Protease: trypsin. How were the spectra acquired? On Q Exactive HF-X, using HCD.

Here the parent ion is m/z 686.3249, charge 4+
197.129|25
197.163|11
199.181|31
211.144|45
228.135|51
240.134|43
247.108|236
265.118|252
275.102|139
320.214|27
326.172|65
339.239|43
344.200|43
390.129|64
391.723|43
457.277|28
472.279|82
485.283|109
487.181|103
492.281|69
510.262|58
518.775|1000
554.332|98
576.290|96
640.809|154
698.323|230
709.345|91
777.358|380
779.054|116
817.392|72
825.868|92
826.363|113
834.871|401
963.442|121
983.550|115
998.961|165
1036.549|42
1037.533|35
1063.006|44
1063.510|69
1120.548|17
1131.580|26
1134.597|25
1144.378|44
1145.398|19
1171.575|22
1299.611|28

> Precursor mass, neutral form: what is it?
2741.270 Da = 4 × (m/z − 1.00728).

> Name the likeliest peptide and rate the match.
EYDPLKAGSIDGTDEDPHDRAVWR (99%)

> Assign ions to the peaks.
int PL at 211.144, a2 at 265.118, b2-18 at 275.102, int DPL at 326.172, int PLK at 339.239, b3-18 at 390.129, b4-18 at 487.181, y8-17^2+ at 510.262, y8^2+ at 518.775, int PLKAGS at 554.332, y9^2+ at 576.290, y10^2+ at 640.809, y11^2+ at 698.323, y13^2+ at 777.358, y21^3+ at 779.054, y22^3+ at 817.392, y14-18^2+ at 825.868, y14-17^2+ at 826.363, y14^2+ at 834.871, y17^2+ at 963.442, y18^2+ at 998.961, y8 at 1036.549, y19^2+ at 1063.006, y19^2+ isotope at 1063.510, b11-18 at 1171.575